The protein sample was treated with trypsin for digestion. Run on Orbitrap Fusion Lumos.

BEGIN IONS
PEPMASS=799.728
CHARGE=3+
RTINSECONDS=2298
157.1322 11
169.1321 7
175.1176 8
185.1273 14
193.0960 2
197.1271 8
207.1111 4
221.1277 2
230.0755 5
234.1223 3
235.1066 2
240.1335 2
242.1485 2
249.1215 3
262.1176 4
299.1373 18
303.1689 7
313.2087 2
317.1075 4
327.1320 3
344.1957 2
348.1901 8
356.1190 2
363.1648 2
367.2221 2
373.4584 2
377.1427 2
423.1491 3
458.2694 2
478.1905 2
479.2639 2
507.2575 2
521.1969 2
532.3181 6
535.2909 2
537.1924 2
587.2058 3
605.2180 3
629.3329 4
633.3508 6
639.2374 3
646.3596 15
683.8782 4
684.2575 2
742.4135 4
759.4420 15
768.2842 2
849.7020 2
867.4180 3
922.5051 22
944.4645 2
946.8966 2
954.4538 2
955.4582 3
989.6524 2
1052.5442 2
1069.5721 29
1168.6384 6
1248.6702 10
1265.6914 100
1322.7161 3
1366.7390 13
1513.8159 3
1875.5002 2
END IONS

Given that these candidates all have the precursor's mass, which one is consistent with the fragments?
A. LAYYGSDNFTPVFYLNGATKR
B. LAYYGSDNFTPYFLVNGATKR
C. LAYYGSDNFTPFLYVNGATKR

A - LAYYGSDNFTPVFYLNGATKR. b and y ions matched in the spectrum: 15 for A, 11 for B and 11 for C.

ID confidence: confident
Identified fragments: a2 = 157.1322, internal PV-28 = 169.1321, y1 = 175.1176, b2 = 185.1273, internal PV = 197.1271, internal AY-28 = 207.1111, internal FT-28 = 221.1277, internal DN = 230.0755, internal NF-28 = 234.1223, internal AY = 235.1066, internal FT = 249.1215, internal NF = 262.1176, internal YY-28 = 299.1373, internal SDN = 317.1075, internal YY = 327.1320, internal PVF = 344.1957, b3 = 348.1901, internal NFT = 363.1648, internal DNF = 377.1427, internal YGSD = 423.1491, y4-17 = 458.2694, internal DNFT = 478.1905, internal PVFY = 507.2575, y5 = 532.3181, y9^2+ = 535.2909, y6-17 = 629.3329, y11^2+ = 633.3508, y6 = 646.3596, y12^2+ = 683.8782, y7-17 = 742.4135, y7 = 759.4420, y8 = 922.5051, y9-17 = 1052.5442, y9 = 1069.5721, y10 = 1168.6384, y11-17 = 1248.6702, y11 = 1265.6914, y12 = 1366.7390, y13 = 1513.8159